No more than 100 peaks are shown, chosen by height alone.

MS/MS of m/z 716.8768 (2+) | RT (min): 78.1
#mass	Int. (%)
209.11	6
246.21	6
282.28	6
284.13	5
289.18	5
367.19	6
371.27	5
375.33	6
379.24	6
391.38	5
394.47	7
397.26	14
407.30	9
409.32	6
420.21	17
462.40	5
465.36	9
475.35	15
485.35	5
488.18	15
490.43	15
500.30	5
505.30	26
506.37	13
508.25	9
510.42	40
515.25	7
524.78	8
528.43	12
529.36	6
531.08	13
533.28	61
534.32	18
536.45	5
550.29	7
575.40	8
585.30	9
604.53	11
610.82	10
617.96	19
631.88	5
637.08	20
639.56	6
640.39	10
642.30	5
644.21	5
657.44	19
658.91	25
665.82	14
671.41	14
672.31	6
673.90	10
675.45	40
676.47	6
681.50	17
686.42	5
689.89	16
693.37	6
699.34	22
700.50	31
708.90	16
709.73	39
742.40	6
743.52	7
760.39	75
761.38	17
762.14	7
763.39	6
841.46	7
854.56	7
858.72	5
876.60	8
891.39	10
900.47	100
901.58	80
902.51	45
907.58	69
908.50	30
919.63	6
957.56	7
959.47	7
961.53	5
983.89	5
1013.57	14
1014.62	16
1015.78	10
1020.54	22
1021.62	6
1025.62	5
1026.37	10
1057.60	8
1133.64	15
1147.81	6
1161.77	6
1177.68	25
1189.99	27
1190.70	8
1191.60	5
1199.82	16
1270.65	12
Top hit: AGGAYLPLDPAYPK (prob. 0.99)
Modified residues: none
Elemental formula: C68H101N15O19
Calculated mass: 1431.7398 Da
Mass error: -0.5 ppm
Explained intensity: 19%
Bonds covered: 6 of 13
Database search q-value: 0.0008
Measured neutral mass: 1431.739 Da
Residues whose order the peaks leave open: G2-Y5, P7-L8, P10-A11, Y12-K14
Interpreted peaks: 407.30 y3, 575.40 y5, 900.47 y8, 1013.57 y9, 681.50 y13++, 420.21 b5, 533.28 b6, 743.52 b8, 1026.37 b11, 515.25 b6-H2O, 505.30 a6, 534.32 b6 isotope

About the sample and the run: The analysed material came from Bacillus subtilis subsp. subtilis str. 168. Sample details: strain: 168; material: affinity pull-down eluate; extract: SDS-PAGE gel band, in-gel trypsin digest. Digestion of the proteins employed trypsin. Fragmentation = CID. Fragments were measured at unit resolution, so match them within 0.5 m/z.